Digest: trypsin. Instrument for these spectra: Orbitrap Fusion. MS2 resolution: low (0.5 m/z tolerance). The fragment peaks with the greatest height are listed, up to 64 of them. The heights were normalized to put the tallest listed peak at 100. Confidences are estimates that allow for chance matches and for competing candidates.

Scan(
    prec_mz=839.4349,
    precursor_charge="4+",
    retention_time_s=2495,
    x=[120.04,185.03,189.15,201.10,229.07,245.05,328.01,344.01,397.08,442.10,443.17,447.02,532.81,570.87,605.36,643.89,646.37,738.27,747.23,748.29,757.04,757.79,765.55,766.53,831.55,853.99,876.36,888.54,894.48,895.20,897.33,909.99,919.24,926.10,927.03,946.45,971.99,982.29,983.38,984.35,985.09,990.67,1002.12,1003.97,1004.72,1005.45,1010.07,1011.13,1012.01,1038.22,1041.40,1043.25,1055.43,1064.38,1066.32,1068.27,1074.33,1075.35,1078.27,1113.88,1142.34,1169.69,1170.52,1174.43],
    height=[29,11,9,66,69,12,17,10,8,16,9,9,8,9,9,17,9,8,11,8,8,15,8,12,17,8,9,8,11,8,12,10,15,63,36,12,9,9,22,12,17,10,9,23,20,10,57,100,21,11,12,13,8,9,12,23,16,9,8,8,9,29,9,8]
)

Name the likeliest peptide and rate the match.
- DIVPSEQTFGFLGLGMMGSTIVKDLIYTGHK: 0.99

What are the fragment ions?
y4 at 442.10 | y5 at 605.36 | y8 at 946.45 | y11++ at 643.89 | y14++ at 766.53 | y16++ at 897.33 | y17++ at 926.10 | y18++ at 982.29 | y19++ at 1011.13 | y22++ at 1169.69 | y28+++ at 1010.07 | b2 at 229.07 | b3 at 328.01 | a2 at 201.10 | a4 at 397.08 | b10 or y9 at 1074.33 | imm(F) at 120.04

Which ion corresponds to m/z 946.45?
m/z 946.45 represents y8, namely the last 8 residues (DLIYTGHK), charge 1+.

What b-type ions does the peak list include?
b2 and b3.

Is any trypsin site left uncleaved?
Yes, 1; the enzyme did not cut after K23.

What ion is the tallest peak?
The m/z 1011.13 peak is y19++, meaning the last 19 residues (GLGMMGSTIVKDLIYTGHK), charge 2+.